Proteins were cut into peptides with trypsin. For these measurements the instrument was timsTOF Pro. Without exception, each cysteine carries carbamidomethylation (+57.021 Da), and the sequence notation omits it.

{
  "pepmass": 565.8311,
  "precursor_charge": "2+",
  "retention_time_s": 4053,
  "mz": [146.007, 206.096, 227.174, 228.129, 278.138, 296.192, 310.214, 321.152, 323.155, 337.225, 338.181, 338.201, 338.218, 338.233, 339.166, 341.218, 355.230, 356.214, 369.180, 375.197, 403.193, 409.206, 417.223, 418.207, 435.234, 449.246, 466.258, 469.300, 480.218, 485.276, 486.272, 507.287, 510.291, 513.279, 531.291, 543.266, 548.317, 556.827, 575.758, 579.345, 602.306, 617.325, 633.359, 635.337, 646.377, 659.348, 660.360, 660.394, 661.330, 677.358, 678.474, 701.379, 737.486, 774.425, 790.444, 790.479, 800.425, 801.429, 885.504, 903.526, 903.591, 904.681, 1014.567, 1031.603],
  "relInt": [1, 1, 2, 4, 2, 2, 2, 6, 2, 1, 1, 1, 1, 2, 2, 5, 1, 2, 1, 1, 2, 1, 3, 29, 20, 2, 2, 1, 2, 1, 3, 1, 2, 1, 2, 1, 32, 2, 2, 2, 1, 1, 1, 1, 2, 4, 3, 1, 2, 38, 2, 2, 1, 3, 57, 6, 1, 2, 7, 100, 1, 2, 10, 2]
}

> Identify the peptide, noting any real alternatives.
- VQLLELPYR (confidence 0.99)

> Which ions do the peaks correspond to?
338.181  y2
435.234  y3
548.317  y4
677.358  y5
790.444  y6
903.526  y7
341.218  b3
321.152  y2-NH3
417.223  y3-H2O
418.207  y3-NH3
531.291  y4-NH3
659.348  y5-H2O
1014.567  y8-NH3
507.287  y8-H2O^2
556.827  precursor-H2O^2
227.174  int LL
356.214  int LLE
469.300  int LLEL

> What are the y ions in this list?
y2, y3, y4, y5, y6 and y7.

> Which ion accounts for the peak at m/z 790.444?
m/z 790.444 is due to y6, that is, the last 6 residues (LELPYR), charge 1+.

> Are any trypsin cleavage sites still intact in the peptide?
Missed sites: 0.